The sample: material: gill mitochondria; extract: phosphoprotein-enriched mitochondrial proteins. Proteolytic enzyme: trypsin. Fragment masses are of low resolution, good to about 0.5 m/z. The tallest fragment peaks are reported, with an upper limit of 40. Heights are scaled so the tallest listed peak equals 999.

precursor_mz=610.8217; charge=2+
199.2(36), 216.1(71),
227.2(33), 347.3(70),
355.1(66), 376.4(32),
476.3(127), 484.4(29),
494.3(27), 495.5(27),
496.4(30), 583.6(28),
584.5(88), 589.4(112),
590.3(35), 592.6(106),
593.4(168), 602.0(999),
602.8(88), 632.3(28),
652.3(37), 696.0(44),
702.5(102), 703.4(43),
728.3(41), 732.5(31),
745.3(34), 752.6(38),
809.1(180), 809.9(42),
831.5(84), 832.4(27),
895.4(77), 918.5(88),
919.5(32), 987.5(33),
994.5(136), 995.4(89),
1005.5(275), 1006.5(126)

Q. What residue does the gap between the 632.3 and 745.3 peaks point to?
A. The difference is 113.0, which corresponds to leucine or isoleucine (L/I), residue mass 113.1.

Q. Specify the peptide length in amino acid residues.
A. Peptide length = 11 residues.

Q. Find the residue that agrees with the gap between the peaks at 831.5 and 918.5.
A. Between the peaks lies a gap of 87.0, matching serine (S), for which the residue mass is 87.0.

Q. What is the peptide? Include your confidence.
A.
#1 TNSSELLESLK	very high

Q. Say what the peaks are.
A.
| m/z | ion |
|---|---|
| 347.3 | y(3) +SLK |
| 476.3 | y(4) +E |
| 589.4 | y(5) +L |
| 702.5 | y(6) +L |
| 831.5 | y(7) +E |
| 918.5 | y(8) +S |
| 1005.5 | y(9) +S |
| 216.1 | b(2) +TN |
| 632.3 | b(6) |
| 745.3 | b(7) +L |
| 987.5 | y(9)-H2O |
| 199.2 | b(2)-NH3 |
| 728.3 | b(7)-NH3 |
| 602.0 | precursor-H2O++ |
| 590.3 | y(5) 13C |
| 703.4 | y(6) 13C |
| 832.4 | y(7) 13C |
| 919.5 | y(8) 13C |
| 1006.5 | y(9) 13C |

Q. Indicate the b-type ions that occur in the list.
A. b2, b6 and b7.

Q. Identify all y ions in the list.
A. y3, y4, y5, y6, y7, y8 and y9.

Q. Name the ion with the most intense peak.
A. The ion precursor-H2O++ accounts for m/z 602.0: the whole peptide after loss of water.